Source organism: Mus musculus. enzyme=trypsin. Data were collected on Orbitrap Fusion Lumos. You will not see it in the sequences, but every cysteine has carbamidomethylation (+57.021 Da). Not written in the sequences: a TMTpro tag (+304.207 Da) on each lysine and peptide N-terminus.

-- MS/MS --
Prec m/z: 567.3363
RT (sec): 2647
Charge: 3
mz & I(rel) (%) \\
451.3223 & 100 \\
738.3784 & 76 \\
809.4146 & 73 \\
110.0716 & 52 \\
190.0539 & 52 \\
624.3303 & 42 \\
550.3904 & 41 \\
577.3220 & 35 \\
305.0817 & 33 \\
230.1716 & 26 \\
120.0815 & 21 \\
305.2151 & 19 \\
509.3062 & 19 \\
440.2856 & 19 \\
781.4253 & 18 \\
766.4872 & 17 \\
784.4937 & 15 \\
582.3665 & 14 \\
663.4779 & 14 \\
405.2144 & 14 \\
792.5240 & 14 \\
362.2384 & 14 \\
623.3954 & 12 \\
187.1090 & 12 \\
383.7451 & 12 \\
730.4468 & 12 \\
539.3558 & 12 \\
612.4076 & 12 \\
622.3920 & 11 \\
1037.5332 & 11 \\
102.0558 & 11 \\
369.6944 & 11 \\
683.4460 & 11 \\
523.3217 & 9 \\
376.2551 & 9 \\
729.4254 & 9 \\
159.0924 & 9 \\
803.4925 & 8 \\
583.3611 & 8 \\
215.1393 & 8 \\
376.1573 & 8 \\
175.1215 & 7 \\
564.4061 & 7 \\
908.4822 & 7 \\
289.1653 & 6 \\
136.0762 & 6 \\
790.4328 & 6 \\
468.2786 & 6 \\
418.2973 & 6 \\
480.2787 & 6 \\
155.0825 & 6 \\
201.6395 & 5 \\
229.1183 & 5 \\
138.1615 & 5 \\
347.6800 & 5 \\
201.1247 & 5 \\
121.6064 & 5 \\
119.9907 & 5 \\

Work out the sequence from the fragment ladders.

Neutral precursor mass: 1698.987 Da, from m/z 567.3363 at charge 3+.

y-ion series, C-terminus onward, starting at 19.018 (water plus a proton):
y1 451.3223: +432.3045 = K(+304.21)
y2 550.3904: +99.0681 = V
y3 663.4779: +113.0875 = L/I
y4 792.5240: +129.0461 = E
End of the y ladder to MH+: 907.47 = a gap, left open

b series, reading in from the N-terminus, initial value a proton (1.007):
b1 362.2384: +361.2311 = G with the terminal +304.21
b2 509.3062: +147.0678 = F
b3 624.3303: +115.0241 = D
b4 738.3784: +114.0481 = N
b5 809.4146: +71.0362 = A
b6 908.4822: +99.0676 = V
b7 1037.5332: +129.0510 = E
Delta mass, final b ion to full peptide (MH+ minus water): 644.45 = a gap, left open

The peptide matched here is GFDNAVELVK; its mass is calculated as 1698.980 Da. Telling L from I takes more than these masses.

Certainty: 0.99
Peaks accounted for: 451.3223 y1, 550.3904 y2, 663.4779 y3, 792.5240 y4, 362.2384 b1, 509.3062 b2, 624.3303 b3, 738.3784 b4, 809.4146 b5, 908.4822 b6, 1037.5332 b7, 781.4253 a5, 201.1247 int(VE-CO), 229.1183 int(VE), 102.0558 E immonium, 120.0815 F immonium, 305.2151 intact tag